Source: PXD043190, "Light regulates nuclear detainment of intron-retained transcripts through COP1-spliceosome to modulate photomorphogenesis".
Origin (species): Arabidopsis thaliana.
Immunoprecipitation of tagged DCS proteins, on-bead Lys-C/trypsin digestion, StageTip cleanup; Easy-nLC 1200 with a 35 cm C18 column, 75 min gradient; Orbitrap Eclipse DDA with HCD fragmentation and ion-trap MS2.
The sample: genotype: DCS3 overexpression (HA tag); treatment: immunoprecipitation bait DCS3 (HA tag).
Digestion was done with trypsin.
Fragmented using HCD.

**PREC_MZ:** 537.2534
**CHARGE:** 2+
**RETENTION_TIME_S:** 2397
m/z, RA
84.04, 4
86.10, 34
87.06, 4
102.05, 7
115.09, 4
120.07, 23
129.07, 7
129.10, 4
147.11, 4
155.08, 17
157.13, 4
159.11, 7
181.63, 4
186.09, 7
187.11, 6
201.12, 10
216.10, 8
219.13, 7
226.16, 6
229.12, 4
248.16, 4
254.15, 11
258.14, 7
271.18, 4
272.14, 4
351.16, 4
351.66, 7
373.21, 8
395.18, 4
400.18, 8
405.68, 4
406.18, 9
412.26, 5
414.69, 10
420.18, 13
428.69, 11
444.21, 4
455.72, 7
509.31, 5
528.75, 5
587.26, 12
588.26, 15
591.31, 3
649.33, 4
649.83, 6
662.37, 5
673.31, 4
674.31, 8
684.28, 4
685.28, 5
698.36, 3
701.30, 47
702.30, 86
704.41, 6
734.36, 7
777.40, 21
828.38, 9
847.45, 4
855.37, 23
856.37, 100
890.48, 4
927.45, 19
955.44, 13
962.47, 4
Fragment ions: {"y1 +T": 120.07, "y2 +V": 219.13, "y4 +PG": 373.21, "b2 +RD": 272.14, "b4 +WE": 587.26, "b5 +N": 701.30, "b5++": 351.16, "b7 +PG": 855.37, "y1-H2O": 102.05, "y2-H2O": 201.12, "y3-H2O": 258.14, "a5": 673.31, "int(PGV)": 254.15, "imm E-H2O": 84.04, "imm N": 87.06}
Ranking: {"RDWENPGVT": "high, 98%"}
Mods: none
Calculated mass: 1072.4938 Da
Mass error: -1.4 ppm
Matched intensity: 24%
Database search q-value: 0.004
Source protein: Beta-galactosidase (lacZ, P00722)
Residues: 15-23
Protein's organism: Escherichia coli
Neutral mass: 1072.492 Da
Stretches of unproven order: R1-D2, W3-E4, P6-G7